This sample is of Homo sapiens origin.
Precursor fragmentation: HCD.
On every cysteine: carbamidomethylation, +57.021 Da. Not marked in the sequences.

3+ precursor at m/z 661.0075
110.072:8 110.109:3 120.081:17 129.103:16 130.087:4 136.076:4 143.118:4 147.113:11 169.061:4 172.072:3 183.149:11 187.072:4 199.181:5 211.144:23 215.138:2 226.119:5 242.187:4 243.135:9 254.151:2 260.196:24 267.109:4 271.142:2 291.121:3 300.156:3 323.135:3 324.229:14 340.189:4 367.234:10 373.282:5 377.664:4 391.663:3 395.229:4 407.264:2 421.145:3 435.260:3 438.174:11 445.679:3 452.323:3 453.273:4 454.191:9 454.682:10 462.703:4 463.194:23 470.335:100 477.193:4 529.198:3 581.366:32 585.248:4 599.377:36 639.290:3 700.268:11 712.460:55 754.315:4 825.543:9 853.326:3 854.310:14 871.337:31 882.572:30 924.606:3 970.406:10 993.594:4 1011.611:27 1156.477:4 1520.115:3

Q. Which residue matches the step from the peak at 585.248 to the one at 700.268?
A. Spacing 115.020 -> aspartate (D), residue mass 115.027.

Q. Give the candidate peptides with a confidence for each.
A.
#1 GNHEFDNGVEGLIEPLLK, probability 99%

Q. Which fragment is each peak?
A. 470.335 y4, 712.460 y6, 599.377 y5, 581.366 y5-H2O, 871.337 b8, 882.572 y8, 1011.611 y9, 260.196 y2, 211.144 internal PL, 120.081 Imm-F, 129.103 y1-H2O, 854.310 b8-NH3, 324.229 internal PLL, 183.149 internal PL-CO, 700.268 b6, 438.174 b4, 147.113 y1, 970.406 b9, 243.135 internal IE, 825.543 y7, 110.072 Imm-H, 373.282 y3, 169.061 internal EG-H2O, 187.072 internal EG, 585.248 b5, 993.594 y9-H2O, 453.273 internal LIEP, 267.109 internal HE, 1156.477 b11, 340.189 internal IEP, 130.087 y1-NH3, 477.193 b9-NH3(2+), 242.187 y2-H2O, 291.121 b3-H2O, 853.326 b8-H2O, 172.072 b2, 421.145 b4-NH3, 452.323 y4-H2O, 300.156 internal EGL, 215.138 internal IE-CO, 271.142 internal NGV

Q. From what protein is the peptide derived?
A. 5'-nucleotidase (NT5E, P21589), residues 116 to 133.

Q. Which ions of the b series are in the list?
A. b2, b4, b5, b6, b8, b9 and b11.

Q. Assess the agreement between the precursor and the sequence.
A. The calculated m/z comes out at 661.0057, for an error of +2.7 ppm.

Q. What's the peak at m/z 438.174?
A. m/z 438.174 corresponds to b4, i.e. the first 4 residues (GNHE), charge 1+.